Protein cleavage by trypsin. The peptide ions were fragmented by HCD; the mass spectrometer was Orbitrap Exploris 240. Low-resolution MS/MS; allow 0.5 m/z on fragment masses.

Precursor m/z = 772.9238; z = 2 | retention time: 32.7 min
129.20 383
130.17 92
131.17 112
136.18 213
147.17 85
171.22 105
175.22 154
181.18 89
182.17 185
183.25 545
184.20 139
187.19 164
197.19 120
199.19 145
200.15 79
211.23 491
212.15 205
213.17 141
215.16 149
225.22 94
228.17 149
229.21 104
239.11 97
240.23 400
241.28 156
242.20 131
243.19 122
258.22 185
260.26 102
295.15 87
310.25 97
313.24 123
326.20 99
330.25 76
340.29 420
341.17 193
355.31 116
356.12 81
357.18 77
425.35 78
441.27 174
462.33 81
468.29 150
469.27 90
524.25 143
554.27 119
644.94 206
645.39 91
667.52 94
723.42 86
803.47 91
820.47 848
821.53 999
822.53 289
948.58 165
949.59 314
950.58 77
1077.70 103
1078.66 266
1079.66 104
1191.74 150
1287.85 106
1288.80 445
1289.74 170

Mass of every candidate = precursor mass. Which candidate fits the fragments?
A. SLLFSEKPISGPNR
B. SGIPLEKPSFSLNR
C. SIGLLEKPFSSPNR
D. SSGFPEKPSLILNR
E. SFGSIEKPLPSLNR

Option: B; peptide: SGIPLEKPSFSLNR.

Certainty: 0.99
Peak labels:
- 175.22: y1
- 240.23: b3-H2O
- 258.22: b3
- 355.31: b4
- 468.29: b5
- 723.42: y6
- 803.47: y7-NH3
- 820.47: y7
- 948.58: y8
- 1077.70: y9
- 1287.85: y11